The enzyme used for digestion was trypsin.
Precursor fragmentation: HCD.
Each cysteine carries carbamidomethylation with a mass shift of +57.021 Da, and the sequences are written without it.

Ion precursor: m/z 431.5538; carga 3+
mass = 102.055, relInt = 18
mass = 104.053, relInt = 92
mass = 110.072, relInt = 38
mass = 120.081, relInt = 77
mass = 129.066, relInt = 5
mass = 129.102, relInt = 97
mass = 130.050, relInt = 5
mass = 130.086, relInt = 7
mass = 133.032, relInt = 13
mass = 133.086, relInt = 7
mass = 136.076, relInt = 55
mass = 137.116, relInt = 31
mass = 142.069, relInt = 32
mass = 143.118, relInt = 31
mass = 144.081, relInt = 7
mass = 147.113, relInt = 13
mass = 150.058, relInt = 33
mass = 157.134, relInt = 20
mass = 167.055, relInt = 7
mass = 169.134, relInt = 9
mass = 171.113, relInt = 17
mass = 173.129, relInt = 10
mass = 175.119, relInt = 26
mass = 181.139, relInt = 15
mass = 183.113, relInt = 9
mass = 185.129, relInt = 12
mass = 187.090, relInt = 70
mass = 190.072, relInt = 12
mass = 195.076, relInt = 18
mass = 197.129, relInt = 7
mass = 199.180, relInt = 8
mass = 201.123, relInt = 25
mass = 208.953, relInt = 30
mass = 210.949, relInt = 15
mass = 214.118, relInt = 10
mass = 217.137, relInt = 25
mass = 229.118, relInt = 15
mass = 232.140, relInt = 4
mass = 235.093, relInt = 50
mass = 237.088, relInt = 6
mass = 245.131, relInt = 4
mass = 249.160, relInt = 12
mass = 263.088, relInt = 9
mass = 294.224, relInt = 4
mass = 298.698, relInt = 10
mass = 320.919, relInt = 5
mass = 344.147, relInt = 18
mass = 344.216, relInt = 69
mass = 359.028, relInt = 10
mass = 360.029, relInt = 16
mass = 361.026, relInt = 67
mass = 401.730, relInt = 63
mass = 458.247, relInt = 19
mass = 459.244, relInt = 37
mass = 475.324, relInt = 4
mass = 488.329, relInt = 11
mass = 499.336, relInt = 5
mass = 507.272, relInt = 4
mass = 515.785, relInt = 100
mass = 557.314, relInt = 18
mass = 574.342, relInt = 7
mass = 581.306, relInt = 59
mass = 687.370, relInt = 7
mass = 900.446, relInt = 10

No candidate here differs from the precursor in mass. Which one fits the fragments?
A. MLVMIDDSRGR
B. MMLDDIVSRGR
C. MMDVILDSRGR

Candidate B, MMLDDIVSRGR.

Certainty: confident
Fragment ions: y1 +R (175.12); y2 +G (232.14); y5 +VSR (574.34); y6++ +I (344.22); y7++ +D (401.73); y8++ +D (459.24); y9++ +L (515.79); y10++ +M (581.31); b2 +MM (263.09); y4-NH3 (458.25); y5-NH3 (557.31); y8-NH3 (900.45); y9-NH3++ (507.27); a2 (235.09); LDD internal (344.15); Imm-M (104.05)